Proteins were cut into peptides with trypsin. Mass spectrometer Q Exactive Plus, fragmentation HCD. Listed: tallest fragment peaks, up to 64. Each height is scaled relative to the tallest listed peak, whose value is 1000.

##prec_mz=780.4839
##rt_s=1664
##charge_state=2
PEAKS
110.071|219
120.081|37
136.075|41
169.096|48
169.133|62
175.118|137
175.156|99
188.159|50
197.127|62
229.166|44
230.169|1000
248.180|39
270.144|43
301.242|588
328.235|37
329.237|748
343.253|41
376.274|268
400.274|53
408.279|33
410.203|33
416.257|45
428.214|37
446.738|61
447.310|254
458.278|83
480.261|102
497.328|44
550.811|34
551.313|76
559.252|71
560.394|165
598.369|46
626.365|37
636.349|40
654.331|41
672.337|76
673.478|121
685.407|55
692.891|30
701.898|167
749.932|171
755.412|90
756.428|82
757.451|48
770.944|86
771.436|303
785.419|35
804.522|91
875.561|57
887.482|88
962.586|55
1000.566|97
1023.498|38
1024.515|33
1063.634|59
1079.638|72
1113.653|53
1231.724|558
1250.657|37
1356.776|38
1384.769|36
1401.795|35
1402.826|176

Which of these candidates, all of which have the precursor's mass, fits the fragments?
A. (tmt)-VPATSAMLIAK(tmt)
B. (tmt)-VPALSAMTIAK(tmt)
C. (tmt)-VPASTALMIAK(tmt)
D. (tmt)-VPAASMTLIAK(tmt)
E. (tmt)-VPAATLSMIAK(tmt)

Choice A ((tmt)-VPATSAMLIAK(tmt)). Matching b and y ions: 16 for A, 9 for B, 12 for C, 11 for D and 9 for E.

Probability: 99%
Fragment annotation: 169.096: internal PA | 230.169: intact tag | 270.144: internal PAT | 301.242: a1 | 329.237: b1 | 376.274: y1 | 408.279: b2-H2O | 428.214: internal PATSA | 447.310: y2 | 497.328: b3 | 559.252: internal PATSAM | 560.394: y3 | 598.369: b4 | 673.478: y4 | 685.407: b5 | 804.522: y5 | 875.561: y6 | 887.482: b7 | 962.586: y7 | 1000.566: b8 | 1063.634: y8 | 1113.653: b9 | 1231.724: y10